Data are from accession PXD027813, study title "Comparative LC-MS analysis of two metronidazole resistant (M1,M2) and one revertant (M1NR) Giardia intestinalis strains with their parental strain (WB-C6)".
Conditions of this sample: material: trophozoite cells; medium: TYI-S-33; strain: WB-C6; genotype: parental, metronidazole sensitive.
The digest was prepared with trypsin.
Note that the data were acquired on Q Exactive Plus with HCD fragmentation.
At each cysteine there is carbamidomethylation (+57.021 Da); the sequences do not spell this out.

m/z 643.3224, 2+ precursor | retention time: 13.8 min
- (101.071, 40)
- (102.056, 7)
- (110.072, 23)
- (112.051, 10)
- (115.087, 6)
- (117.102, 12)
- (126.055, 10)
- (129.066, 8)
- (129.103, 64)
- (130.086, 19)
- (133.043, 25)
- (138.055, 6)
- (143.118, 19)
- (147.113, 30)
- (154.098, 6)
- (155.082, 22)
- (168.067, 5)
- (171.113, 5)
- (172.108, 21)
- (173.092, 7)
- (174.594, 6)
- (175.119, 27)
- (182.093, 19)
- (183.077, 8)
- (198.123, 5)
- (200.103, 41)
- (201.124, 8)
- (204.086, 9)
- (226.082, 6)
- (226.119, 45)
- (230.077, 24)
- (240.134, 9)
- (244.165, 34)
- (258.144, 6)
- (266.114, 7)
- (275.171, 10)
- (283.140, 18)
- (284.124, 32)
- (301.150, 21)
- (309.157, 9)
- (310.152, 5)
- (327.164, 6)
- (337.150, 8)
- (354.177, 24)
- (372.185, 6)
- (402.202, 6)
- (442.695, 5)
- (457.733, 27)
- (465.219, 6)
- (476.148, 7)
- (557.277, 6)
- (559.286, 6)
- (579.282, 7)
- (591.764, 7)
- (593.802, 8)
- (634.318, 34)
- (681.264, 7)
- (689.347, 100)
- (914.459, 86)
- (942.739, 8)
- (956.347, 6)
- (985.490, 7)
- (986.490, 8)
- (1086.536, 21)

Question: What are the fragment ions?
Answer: 101.071 [a1] | 102.056 [E immonium] | 129.103 [y1-H2O] | 130.086 [y1-NH3] | 147.113 [y1] | 155.082 [AT-H2O internal] | 172.108 [a2] | 173.092 [AT internal] | 182.093 [b2-H2O] | 183.077 [b2-NH3] | 198.123 [PQ-CO internal] | 200.103 [b2] | 226.119 [PQ internal] | 258.144 [y2-NH3] | 275.171 [y2] | 283.140 [b3-H2O] | 284.124 [b3-NH3] | 301.150 [b3] | 354.177 [b4-H2O] | 372.185 [b4] | 457.733 [y8++] | 579.282 [y11++] | 634.318 [parent-H2O++] | 689.347 [y6] | 914.459 [y8] | 985.490 [y9] | 986.490 [y9 iso1] | 1086.536 [y10]

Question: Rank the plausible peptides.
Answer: QATAPQPSTEQK
ID confidence: confident

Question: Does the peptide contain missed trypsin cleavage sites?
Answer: None present.

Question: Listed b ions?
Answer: b2, b3 and b4.

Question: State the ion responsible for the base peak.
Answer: Peak m/z 689.347 -> y6: the last 6 residues (PSTEQK), charge 1+.

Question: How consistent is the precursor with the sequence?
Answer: Theoretical m/z = 643.3228, thus error = -0.6 ppm.